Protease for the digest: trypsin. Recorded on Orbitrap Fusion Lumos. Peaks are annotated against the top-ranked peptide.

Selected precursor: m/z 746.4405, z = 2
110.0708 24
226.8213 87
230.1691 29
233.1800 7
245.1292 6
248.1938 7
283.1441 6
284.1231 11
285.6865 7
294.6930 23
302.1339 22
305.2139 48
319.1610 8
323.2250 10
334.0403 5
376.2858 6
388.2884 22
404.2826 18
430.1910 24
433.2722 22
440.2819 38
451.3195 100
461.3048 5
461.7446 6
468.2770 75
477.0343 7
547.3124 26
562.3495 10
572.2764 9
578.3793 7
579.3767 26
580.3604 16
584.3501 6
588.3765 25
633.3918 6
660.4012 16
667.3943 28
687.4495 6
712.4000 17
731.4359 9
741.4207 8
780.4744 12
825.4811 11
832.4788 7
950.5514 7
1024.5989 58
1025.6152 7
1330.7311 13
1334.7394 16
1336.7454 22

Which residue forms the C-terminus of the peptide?
The residue is lysine (K).

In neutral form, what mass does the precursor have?
1490.866 Da, obtained as 2 × (m/z − 1.00728).

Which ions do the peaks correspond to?
y1 at 451.3195, y2 at 580.3604, y3 at 667.3943, y4 at 780.4744, y6 at 1024.5989, b1 at 468.2770, b3 at 712.4000, b4 at 825.4811, y2-H2O at 562.3495, a1 at 440.2819, whole tag at 305.2139

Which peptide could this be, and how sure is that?
(+304.21)-YPFISEK(+304.21)
How sure: 0.98

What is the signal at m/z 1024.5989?
Peak at m/z 1024.5989, assigned y6: the last 6 residues (PFISEK), charge 1+.

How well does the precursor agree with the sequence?
The expected m/z is 746.4388, making the error +2.3 ppm.

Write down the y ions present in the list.
y1, y2, y3, y4 and y6.